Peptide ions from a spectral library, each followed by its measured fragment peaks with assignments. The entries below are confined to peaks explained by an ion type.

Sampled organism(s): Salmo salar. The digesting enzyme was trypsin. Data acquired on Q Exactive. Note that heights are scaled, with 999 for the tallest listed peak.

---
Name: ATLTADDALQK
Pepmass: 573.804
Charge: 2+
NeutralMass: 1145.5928
peaks:
  155.081: 234  # b2-H2O+
  173.092: 446  # b2+
  257.161: 270  # y2-H2O+
  258.144: 446  # y2-NH3+
  268.165: 462  # b3-H2O+
  302.098: 329  # int ADD
  373.134: 180  # int ADDA
  388.259: 208  # y3+
  459.292: 310  # y4+
  689.345: 489  # y6+
  760.383: 859  # y7+
  861.432: 999  # y8+
  956.497: 82  # y9-H2O+
  974.512: 249  # y9+
Reliability: 99%

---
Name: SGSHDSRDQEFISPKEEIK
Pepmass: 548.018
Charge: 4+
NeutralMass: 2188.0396
peaks:
  225.098: 126  # int SH
  226.155: 294  # int PK
  231.096: 57  # int EE-CO
  259.093: 45  # int EE
  260.196: 437  # y2+
  313.187: 50  # int SPK
  337.185: 49  # int PKE-H2O
  341.154: 47  # a4+
  355.197: 43  # int PKE
  369.154: 57  # b4+
  371.230: 69  # y3-H2O+
  372.216: 233  # y6++
  415.733: 157  # y7++
  442.232: 53  # int SPKE
  484.179: 194  # b5+
  518.284: 136  # y4+
  550.223: 994  # b10++
  569.298: 182  # y14+++
  597.322: 172  # int PKEEI
  614.754: 212  # b11-H2O++
  623.757: 999  # b11++
  643.958: 181  # b17+++
  653.322: 164  # y16+++
  680.301: 166  # b12++
  714.811: 185  # b13-H2O++
  723.816: 341  # b13++
  743.427: 376  # y6+
  830.463: 288  # y7+
  943.531: 52  # y8+
  1099.444: 53  # b10+
  1246.504: 51  # b11+
Reliability: 99%

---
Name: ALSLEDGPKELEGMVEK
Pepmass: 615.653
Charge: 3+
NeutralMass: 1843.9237
peaks:
  157.134: 999  # a2+
  185.129: 264  # b2+
  258.145: 282  # y2-H2O+
  276.155: 219  # y2+
  375.225: 129  # y3+
  563.285: 168  # y5+
  568.300: 98  # b11-H2O++
  608.816: 284  # y11++
  666.325: 118  # y12++
  668.317: 170  # b7-H2O+
  692.326: 108  # y6+
  805.405: 102  # y7+
  830.909: 356  # y15++
  831.409: 402  # y15++ 13C
  934.458: 107  # y8+
  1062.562: 52  # y9+
  1159.602: 63  # y10+
  1216.627: 68  # y11+
  1217.629: 87  # y11+ 13C
Reliability: 90%